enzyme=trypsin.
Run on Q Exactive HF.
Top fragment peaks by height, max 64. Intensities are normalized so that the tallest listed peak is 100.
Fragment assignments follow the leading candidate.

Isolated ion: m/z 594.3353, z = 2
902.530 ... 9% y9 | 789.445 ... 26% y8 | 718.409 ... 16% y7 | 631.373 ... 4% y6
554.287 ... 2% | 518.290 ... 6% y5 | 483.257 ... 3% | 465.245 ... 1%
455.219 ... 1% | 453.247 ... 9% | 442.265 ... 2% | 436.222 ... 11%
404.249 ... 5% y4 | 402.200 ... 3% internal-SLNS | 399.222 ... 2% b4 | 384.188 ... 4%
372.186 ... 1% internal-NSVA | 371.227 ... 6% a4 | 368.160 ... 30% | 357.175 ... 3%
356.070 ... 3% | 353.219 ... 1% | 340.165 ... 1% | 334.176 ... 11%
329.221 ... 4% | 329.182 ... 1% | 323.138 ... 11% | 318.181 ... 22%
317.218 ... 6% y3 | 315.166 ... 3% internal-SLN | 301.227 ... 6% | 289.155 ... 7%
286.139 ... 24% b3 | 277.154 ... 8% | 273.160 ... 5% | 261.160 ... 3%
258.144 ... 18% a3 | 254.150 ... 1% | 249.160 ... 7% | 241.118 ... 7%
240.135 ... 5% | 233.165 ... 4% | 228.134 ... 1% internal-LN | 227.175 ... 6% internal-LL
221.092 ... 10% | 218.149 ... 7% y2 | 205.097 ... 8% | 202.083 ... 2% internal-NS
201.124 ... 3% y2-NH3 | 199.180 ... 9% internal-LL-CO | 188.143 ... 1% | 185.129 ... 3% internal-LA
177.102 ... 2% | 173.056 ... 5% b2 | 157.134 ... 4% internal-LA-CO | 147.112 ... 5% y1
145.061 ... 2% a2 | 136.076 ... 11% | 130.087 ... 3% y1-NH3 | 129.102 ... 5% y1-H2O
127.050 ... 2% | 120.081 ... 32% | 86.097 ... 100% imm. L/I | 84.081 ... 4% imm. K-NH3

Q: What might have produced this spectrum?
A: {"N[Deamidated]GLLASLNSVAK": 0.98}

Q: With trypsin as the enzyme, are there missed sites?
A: None present.